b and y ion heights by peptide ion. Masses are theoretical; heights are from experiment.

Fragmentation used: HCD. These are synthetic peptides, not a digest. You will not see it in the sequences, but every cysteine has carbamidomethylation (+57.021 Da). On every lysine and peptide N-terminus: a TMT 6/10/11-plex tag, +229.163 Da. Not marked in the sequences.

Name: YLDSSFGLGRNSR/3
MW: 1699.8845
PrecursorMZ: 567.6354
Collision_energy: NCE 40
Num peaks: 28
175.12 49 y1
262.15 9 y2
266.65 2 y4^2+
295.16 3 y5^2+
351.70 4 y6^2+
376.19 17 y3
380.21 8 y7^2+
393.23 38 b1
453.75 9 y8^2+
497.26 5 y9^2+
506.32 30 b2
540.78 100 y10^2+
589.32 6 y5
598.29 9 y11^2+
621.34 93 b3
654.84 19 y12^2+
663.36 4 b10^2+
702.40 2 y6
708.38 42 b4
720.38 2 b11^2+
759.42 9 y7
763.89 13 b12^2+
795.41 51 b5
942.48 7 b6
999.50 23 b7
1080.55 4 y10
1112.58 2 b8
1195.58 3 y11

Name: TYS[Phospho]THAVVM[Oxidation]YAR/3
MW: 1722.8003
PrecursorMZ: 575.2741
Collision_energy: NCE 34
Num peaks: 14
175.12 100 y1
246.16 9 y2
328.17 4 y5^2+
331.22 21 b1
409.22 31 y3
450.20 31 b5^2+
481.75 30 y8^2+
485.72 21 b6^2+
494.28 21 b2
535.25 5 b7^2+
556.25 29 y4
655.32 58 y5
754.39 64 y6
825.43 61 y7

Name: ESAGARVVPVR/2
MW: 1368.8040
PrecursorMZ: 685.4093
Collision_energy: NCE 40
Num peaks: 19
175.12 100 y1
359.21 32 b1
371.24 22 y3
401.22 13 b6^2+
427.27 4 y8^2+
446.24 11 b2
450.76 7 b7^2+
470.31 9 y4
500.29 13 b8^2+
506.31 32 y10^2+
517.28 11 b3
548.82 12 b9^2+
569.38 10 y5
574.30 7 b4
598.35 13 b10^2+
645.34 8 b5
801.44 8 b6
999.58 5 b8
1195.70 16 b10

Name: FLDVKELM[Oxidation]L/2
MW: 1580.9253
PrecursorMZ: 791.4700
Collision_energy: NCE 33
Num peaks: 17
279.14 7 y2
377.24 34 b1
392.22 1 y3
490.32 21 b2
531.34 17 b5^2+
595.86 64 b6^2+
605.35 80 b3
652.40 100 b7^2+
704.42 12 b4
725.92 53 b8^2+
878.52 7 y5
977.59 26 y6
1061.68 2 b5
1092.62 9 y7
1190.72 5 b6
1205.70 8 y8
1303.80 4 b7

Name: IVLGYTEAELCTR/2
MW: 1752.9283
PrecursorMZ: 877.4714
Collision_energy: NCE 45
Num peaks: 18
175.12 47 y1
276.17 11 y2
343.25 100 b1
436.20 5 y3
442.32 48 b2
549.28 18 y4
555.41 20 b3
612.43 33 b4
678.32 4 y5
749.36 11 y6
775.49 16 b5
876.54 8 b6
979.45 2 y8
1005.58 8 b7
1076.62 4 b8
1142.51 2 y9
1199.54 4 y10
1411.69 2 y12

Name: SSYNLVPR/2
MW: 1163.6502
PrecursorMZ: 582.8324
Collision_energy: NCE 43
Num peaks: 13
175.12 24 y1
272.17 39 y2
317.20 9 b1
371.24 5 y3
404.23 16 b2
484.32 5 y4
567.30 28 b3
598.37 4 y5
681.34 100 b4
761.43 4 y6
794.42 37 b5
848.46 7 y7
893.49 8 b6